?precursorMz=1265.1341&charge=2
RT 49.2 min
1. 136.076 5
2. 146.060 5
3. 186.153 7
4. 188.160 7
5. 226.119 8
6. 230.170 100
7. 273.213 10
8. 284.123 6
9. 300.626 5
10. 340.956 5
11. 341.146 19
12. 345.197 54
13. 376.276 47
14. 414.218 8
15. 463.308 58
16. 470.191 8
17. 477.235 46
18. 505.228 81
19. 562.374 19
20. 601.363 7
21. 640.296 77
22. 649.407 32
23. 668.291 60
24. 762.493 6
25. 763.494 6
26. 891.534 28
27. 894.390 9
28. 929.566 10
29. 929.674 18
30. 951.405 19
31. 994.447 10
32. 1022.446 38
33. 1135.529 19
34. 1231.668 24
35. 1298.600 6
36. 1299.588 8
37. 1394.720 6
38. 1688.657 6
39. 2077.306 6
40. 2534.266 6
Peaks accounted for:
  136.076 imm Y
  226.119 internal PQ
  230.170 whole tag
  284.123 internal PEG
  341.146 internal PQD
  345.197 b1
  376.276 y1
  463.308 y2
  470.191 internal PQDE
  477.235 a2
  505.228 b2
  562.374 y3
  640.296 a3
  649.407 y4
  668.291 b3
  762.493 y5
  891.534 y6
  894.390 b5
  951.405 b6
  994.447 a7
  1022.446 b7
  1135.529 b8
  1231.668 y9
  1298.600 b9
Assignment: (tmt)-DC(cam)YPEGAIYPQDELSVSK(tmt)
Confidence: 99%
Other candidates: none found
Theoretical neutral mass: 2528.2511 Da
Error: +1.0 ppm
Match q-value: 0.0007
From protein: Leucine-rich repeat-containing protein 14B (Lrrc14b, Q3UJB3)
Organism: Mus musculus
Residues the ladder does not order: P4-E5, P10-D12

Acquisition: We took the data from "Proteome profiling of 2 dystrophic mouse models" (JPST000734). The sample was prepared from Mus musculus. The sample: strain: C57BL/6 background; material: tibialis anterior muscle; health: mixed: healthy and Duchenne muscular dystrophy models; time: 80 weeks of age; multiplexed genotypes: wild type, mdx, mdx52 (3 mice each); fraction: IEF fraction 08. The enzyme used for digestion was trypsin. Instrument: Q Exactive (fragmentation by HCD).